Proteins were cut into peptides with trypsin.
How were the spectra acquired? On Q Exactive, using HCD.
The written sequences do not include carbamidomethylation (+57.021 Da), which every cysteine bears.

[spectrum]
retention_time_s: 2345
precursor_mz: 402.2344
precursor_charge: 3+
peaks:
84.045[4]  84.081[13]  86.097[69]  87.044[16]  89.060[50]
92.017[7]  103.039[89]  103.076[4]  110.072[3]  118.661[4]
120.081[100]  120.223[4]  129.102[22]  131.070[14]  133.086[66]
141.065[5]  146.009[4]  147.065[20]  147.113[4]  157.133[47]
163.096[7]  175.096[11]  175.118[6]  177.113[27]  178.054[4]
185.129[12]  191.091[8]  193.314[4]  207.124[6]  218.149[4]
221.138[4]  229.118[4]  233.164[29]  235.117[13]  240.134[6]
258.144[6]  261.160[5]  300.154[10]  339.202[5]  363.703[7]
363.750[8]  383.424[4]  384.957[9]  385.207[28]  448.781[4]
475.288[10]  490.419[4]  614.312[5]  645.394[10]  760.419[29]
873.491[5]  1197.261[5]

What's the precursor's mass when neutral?
Evaluating 3 × (m/z − 1.00728) gives 1203.681 Da.

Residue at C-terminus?
Lysine, written K.

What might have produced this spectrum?
FLAIDAVEKAK, 0.99

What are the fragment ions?
m/z 120.081: imm. F
m/z 86.097: imm. L/I
m/z 233.164: a2
m/z 760.419: y7
m/z 129.102: y1-H2O
m/z 84.081: imm. K-NH3
m/z 475.288: y4
m/z 300.154: internal AID
m/z 645.394: y6
m/z 261.160: b2
m/z 873.491: y8
m/z 147.113: y1
m/z 218.149: y2
m/z 84.045: imm. E-H2O

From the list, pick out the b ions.
b2.

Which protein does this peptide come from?
Transketolase-1, chloroplastic (TKL-1, Q8RWV0), residues 90 to 100; it is shared, with other genes numbering 5.

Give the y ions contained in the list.
y1, y2, y4, y6, y7 and y8.